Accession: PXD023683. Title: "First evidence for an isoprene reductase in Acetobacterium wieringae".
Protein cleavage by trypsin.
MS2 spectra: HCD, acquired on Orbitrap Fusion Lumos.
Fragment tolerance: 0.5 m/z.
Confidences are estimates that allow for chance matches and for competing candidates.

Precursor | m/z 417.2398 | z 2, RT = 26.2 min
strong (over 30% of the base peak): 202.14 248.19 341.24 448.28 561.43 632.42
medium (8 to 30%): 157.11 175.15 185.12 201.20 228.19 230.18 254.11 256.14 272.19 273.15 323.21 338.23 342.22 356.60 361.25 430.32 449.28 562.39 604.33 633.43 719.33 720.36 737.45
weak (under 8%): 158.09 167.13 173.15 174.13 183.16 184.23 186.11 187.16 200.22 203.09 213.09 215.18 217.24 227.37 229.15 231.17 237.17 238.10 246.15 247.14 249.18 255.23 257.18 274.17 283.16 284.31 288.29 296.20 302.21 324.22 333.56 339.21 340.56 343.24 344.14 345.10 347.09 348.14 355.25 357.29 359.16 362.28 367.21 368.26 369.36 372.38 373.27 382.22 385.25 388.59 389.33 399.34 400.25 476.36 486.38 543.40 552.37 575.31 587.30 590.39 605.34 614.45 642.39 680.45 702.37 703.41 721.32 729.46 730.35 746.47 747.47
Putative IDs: {"SNAISLTK": "very high"}
Modifications: none
Monoisotopic mass: 832.4654 Da
Precursor error: -0.5 ppm
Explained intensity: 49%
Measured neutral mass: 832.465 Da
Fragment matches: b2-NH3 = 185.12 | b2 = 202.14 | y2-H2O = 230.18 | y2 = 248.19 | b3-NH3 = 256.14 | b3 = 273.15 | y3 = 361.25 | y3 13C = 362.28 | y4-H2O = 430.32 | y4 = 448.28 | y4 13C = 449.28 | y5-H2O = 543.40 | y5 = 561.43 | y5 13C = 562.39 | y6-H2O = 614.45 | y6 = 632.42 | y6 13C = 633.43 | y7-NH3 = 729.46 | y7-NH3 13C = 730.35 | y7 = 746.47 | y7 13C = 747.47